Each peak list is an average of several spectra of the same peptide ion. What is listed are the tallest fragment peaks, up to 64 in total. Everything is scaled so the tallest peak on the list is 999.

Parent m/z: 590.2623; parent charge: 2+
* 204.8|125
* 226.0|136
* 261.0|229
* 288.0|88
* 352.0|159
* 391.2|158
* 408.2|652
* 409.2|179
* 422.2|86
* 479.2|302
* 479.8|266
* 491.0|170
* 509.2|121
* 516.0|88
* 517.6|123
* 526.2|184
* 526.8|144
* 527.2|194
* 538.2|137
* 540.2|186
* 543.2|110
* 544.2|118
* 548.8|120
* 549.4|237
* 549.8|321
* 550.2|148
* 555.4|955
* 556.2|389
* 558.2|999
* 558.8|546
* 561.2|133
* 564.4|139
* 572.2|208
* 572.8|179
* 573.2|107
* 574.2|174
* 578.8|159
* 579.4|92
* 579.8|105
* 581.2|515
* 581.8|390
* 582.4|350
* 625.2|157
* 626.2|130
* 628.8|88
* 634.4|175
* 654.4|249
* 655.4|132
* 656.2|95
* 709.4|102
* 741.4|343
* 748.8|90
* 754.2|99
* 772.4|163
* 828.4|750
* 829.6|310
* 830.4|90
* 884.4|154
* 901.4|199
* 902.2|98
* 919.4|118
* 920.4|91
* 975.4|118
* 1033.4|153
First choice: M[Oxidation]GM[Oxidation]SSVFFNK
Match confidence: secure, 99%
Runners-up: none close
PTMs: oxidation on M1 and oxidation on M3
Share of listed intensity explained: 40%
Backbone bonds with an ion: 8 of 9
Stretches of unproven order: M1-G2
Labelled peaks:
* 204.8|125 (unassigned)
* 226.0|136 (unassigned)
* 261.0|229 (unassigned)
* 288.0|88 (unassigned)
* 352.0|159 (b3+)
* 391.2|158 (y3-NH3+)
* 408.2|652 (y3+)
* 409.2|179 (y3+ isotope)
* 422.2|86 (unassigned)
* 479.2|302 (unassigned)
* 479.8|266 (unassigned)
* 491.0|170 (unassigned)
* 509.2|121 (unassigned)
* 516.0|88 (unassigned)
* 517.6|123 (unassigned)
* 526.2|184 (b5+)
* 526.8|144 (unassigned)
* 527.2|194 (unassigned)
* 538.2|137 (unassigned)
* 540.2|186 (unassigned)
* 543.2|110 (unassigned)
* 544.2|118 (unassigned)
* 548.8|120 (unassigned)
* 549.4|237 (unassigned)
* 549.8|321 (unassigned)
* 550.2|148 (unassigned)
* 555.4|955 (y4+)
* 556.2|389 (unassigned)
* 558.2|999 (unassigned)
* 558.8|546 (unassigned)
* 561.2|133 (unassigned)
* 564.4|139 (unassigned)
* 572.2|208 (unassigned)
* 572.8|179 (unassigned)
* 573.2|107 (unassigned)
* 574.2|174 (unassigned)
* 578.8|159 (unassigned)
* 579.4|92 (unassigned)
* 579.8|105 (unassigned)
* 581.2|515 (prec-H2O++)
* 581.8|390 (unassigned)
* 582.4|350 (unassigned)
* 625.2|157 (b6+)
* 626.2|130 (unassigned)
* 628.8|88 (unassigned)
* 634.4|175 (unassigned)
* 654.4|249 (y5+)
* 655.4|132 (y5+ isotope)
* 656.2|95 (unassigned)
* 709.4|102 (unassigned)
* 741.4|343 (y6+)
* 748.8|90 (unassigned)
* 754.2|99 (b7-H2O+)
* 772.4|163 (b7+)
* 828.4|750 (y7+)
* 829.6|310 (y7+ isotope)
* 830.4|90 (unassigned)
* 884.4|154 (unassigned)
* 901.4|199 (b8-H2O+)
* 902.2|98 (unassigned)
* 919.4|118 (b8+)
* 920.4|91 (unassigned)
* 975.4|118 (y8+)
* 1033.4|153 (b9+)

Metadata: The material is from Danio rerio. Fragmentation used: CID. MS2 resolution: low (0.5 m/z tolerance).